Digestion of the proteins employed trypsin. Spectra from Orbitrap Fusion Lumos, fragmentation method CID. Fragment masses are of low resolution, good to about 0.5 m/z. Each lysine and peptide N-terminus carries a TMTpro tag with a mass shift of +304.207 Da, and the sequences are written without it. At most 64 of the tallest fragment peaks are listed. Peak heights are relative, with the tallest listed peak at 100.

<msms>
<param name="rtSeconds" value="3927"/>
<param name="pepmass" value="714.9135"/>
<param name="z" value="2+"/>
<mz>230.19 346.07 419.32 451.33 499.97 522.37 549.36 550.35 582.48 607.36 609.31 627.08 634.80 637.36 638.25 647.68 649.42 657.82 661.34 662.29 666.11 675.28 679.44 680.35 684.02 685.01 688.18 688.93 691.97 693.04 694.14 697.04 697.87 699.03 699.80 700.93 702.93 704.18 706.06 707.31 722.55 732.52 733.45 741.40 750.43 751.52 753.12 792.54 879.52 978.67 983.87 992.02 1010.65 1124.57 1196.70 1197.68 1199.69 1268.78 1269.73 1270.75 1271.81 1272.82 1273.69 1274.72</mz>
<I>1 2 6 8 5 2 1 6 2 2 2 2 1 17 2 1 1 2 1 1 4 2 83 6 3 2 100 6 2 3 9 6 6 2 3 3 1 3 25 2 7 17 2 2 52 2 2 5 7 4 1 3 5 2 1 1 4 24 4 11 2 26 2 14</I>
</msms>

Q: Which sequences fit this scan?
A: NMSIPMK
Certainty: 99%

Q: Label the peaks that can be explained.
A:
y1: 451.33
y2: 582.48
y3: 679.44
y4: 792.54
y5: 879.52
y6: 1010.65
b1: 419.32
b2: 550.35
b3: 637.36
b4: 750.43
b6: 978.67
b4-H2O: 732.52
a4: 722.55
p-H2O 2+: 706.06
b3 13C: 638.25
y3 13C: 680.35
b4 13C: 751.52

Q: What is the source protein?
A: Protein still life, isoform SIF type 1 (sif, P91621), residues 1798 to 1804.

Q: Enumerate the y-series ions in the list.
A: y1, y2, y3, y4, y5 and y6.

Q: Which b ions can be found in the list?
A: b1, b2, b3, b4 and b6.

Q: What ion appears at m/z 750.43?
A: The m/z 750.43 peak is b4, meaning the first 4 residues (NMSI), charge 1+.